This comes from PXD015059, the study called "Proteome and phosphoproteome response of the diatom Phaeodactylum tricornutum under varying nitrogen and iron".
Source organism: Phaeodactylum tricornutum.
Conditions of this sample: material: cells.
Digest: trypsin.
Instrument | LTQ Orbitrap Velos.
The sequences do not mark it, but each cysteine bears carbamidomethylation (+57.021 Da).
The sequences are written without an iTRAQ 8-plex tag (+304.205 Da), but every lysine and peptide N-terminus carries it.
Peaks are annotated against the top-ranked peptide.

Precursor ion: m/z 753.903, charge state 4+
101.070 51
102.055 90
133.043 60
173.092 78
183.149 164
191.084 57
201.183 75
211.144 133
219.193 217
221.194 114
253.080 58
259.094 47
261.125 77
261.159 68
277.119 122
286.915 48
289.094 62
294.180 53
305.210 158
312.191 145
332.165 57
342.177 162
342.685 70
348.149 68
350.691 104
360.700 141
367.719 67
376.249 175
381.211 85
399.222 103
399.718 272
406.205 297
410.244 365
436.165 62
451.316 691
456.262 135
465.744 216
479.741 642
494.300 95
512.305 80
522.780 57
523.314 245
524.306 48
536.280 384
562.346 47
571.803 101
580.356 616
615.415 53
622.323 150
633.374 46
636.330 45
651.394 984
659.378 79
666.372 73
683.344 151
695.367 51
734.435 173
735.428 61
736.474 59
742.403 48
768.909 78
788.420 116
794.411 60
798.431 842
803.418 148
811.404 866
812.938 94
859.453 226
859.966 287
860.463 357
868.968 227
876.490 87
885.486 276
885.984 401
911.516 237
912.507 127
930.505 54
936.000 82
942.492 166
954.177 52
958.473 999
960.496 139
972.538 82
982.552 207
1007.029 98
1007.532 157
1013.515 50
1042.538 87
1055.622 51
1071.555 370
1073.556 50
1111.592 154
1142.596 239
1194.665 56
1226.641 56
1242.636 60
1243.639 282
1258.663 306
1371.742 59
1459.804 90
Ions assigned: 451.316 = y1, 580.356 = y2, 651.394 = y3, 798.431 = y4, 399.718 = y4(2+), 911.516 = y5, 456.262 = y5(2+), 982.552 = y6, 1111.592 = y7, 1258.663 = y8, 1371.742 = y9, 885.486 = y13(2+), 936.000 = y14(2+), 376.249 = b1, 523.314 = b2, 683.344 = b3, 811.404 = b4, 958.473 = b5, 1071.555 = b6, 1142.596 = b7, 1243.639 = b8, 562.346 = y2-H2O, 734.435 = y4-CH4SO, 367.719 = y4-CH4SO(2+), 1194.665 = y8-CH4SO, 173.092 = AT internal, 183.149 = PI-CO internal, 211.144 = PI internal, 261.125 = IM[+15.9949] internal, 261.159 = FI internal, 277.119 = FE internal, 289.094 = CQ internal, 294.180 = TPI-H2O internal, 312.191 = TPI internal, 332.165 = AIM[+15.9949] internal, 399.222 = PITS internal, 436.165 = FCQ internal, 512.305 = PITSL internal, 659.378 = PITSLF internal, 101.070 = Imm-Q, 102.055 = Imm-E, 133.043 = Imm-C(cam), 305.210 = whole tag, 885.984 = y13(2+)+i
Suggested sequence: AFCQFIATPITSLFEAIM[+15.9949]AEK
How sure: high
Mods: oxidation on M18
Calculated mass: 3011.5962 Da
Explained intensity: 60%
Cleavages seen: 17 of 20
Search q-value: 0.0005
Source protein: Tr-type G domain-containing protein (PTTT1_LOCUS10886, A0A8J9X1A3)
Position in protein: 177-197
Organism: Phaeodactylum tricornutum
Neutral mass: 3011.583 Da